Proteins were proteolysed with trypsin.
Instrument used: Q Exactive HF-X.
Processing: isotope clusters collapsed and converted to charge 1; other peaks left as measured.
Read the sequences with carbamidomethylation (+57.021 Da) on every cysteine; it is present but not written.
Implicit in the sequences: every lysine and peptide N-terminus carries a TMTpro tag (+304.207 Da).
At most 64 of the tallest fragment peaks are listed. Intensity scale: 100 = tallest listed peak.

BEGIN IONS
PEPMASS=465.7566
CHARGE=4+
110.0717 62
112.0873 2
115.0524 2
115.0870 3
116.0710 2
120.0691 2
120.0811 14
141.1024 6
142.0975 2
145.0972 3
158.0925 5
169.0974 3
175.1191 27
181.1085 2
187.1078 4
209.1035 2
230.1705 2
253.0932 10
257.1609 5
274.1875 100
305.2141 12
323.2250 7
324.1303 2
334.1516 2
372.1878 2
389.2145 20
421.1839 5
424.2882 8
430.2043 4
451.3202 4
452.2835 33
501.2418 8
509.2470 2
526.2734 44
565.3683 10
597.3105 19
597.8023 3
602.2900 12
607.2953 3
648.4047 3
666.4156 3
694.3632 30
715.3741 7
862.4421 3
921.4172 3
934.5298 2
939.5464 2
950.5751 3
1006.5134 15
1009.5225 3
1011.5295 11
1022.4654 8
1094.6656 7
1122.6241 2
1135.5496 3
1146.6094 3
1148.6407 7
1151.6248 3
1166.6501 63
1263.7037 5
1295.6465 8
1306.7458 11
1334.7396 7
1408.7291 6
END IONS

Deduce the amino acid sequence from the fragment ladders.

Since the precursor at m/z 465.7566 has charge 4+, its neutral mass is 1858.997 Da.

With water plus a proton (19.018) as the starting point, the y ladder from the C-terminus reads:
y1 175.1191: +156.1013 = R
y2 274.1875: +99.0684 = V
y3 389.2145: +115.0270 = D
y4 526.2734: +137.0589 = H
y5 597.3105: +71.0371 = A
y6 694.3632: +97.0527 = P
y ion 1295.6465: +601.2833 = a gap (residues unknown)
y ion 1408.7291: +113.0826 = L/I
Gap from the last y ion to MH+: 451.28 = F with the terminal +304.21

b series from the N-terminal end, starting value H+ (1.007):
b1 452.2835: +451.2762 = F with the terminal +304.21
b2 565.3683: +113.0848 = L/I
b3 666.4156: +101.0473 = T
b ion 950.5751: +284.1595 = possibly Q + R
b ion 1166.6501: +216.0750 = possibly D + T, or E + S
b ion 1263.7037: +97.0536 = P
b ion 1334.7396: +71.0359 = A

These steps get as far as FLT(284.1595 Da)(216.0750 Da)PAHDVR, leaving the gaps open. Each L may be isoleucine.

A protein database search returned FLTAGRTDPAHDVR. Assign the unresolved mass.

284.1595: AGR, 284.160 by calculation
216.0750: TD, 216.075 by calculation
Whole peptide: calculated 1858.997 Da, measured 1858.997.

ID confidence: confident, 99%
Fragment annotation:
175.1191  y1
274.1875  y2
389.2145  y3
526.2734  y4
597.3105  y5
694.3632  y6
597.8023  y11²⁺
1295.6465  y12
1408.7291  y13
452.2835  b1
565.3683  b2
666.4156  b3
950.5751  b6
1166.6501  b8
1263.7037  b9
1334.7396  b10
158.0925  y1-NH3
257.1609  y2-NH3
372.1878  y3-NH3
509.2470  y4-NH3
648.4047  b3-H2O
1148.6407  b8-H2O
424.2882  a1
1306.7458  a10
141.1024  internal PA-CO
169.0974  internal PA
181.1085  internal AH-CO
209.1035  internal AH
253.0932  internal HD
324.1303  internal AHD
421.1839  internal DPAH
430.2043  internal GRTD
110.0717  H immonium
112.0873  R-NH3 immonium
120.0811  F immonium
305.2141  intact tag